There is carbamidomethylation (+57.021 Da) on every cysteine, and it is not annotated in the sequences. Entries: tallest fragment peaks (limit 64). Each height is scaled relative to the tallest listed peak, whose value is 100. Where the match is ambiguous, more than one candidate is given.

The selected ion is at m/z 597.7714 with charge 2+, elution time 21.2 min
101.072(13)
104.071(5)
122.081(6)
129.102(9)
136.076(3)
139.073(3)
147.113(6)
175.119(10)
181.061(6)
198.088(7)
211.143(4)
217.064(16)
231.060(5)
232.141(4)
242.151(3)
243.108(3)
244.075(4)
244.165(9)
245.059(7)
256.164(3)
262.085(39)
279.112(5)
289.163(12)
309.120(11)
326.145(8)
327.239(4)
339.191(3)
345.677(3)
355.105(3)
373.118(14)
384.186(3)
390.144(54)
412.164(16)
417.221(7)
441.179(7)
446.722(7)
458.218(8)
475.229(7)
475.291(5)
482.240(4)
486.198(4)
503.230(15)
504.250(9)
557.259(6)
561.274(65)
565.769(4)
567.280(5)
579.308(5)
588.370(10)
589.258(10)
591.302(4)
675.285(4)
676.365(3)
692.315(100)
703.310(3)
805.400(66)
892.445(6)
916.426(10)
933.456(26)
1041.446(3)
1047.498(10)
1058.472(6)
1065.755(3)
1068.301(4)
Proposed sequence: M(ox)NQIMGSQGGR
Conf.: very strong, 99%
Modifications: oxidation on M1; Elemental formula: C45H79N17O17S2; Theoretical neutral mass: 1193.5281 Da; Error: +0.1 ppm; Bond coverage: 10 of 10; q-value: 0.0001; Order taken from the database: none
Fragment annotation:
y7: 692.315
y8: 805.400
y6: 561.274
b3: 390.144
b2: 262.085
y9: 933.456
b4: 503.230
b3-NH3: 373.118
imm. Q: 101.072
y3: 289.163
precursor-NH3²⁺: 589.258
y9-NH3: 916.426
y10: 1047.498
y1: 175.119
y5: 504.250
b3-CH4SO: 326.145
y4: 417.221
b2-CH4SO: 198.088
b2-NH3: 245.059
precursor-CH4SO²⁺: 565.769
y2: 232.141
b4-NH3: 486.198
y7-NH3: 675.285
b2-H2O: 244.075
internal-QI: 242.151
internal-NQ: 243.108

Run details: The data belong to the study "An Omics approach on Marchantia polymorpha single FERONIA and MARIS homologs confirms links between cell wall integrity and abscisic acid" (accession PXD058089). This one is from Marchantia polymorpha. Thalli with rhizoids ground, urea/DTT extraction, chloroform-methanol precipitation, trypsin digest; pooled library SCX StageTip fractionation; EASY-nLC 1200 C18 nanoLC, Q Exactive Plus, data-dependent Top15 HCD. Recorded for this sample: run type: fraction series; material: thallus with rhizoids; pooled conditions: Tak-1, Tak-2, Mpfer-1, Mpmri-1; extract: strong cation exchange fractionation; fraction: SCX fraction 6. Cleavage enzyme: trypsin. The instrument in this experiment was Q Exactive Plus; ions were fragmented by HCD.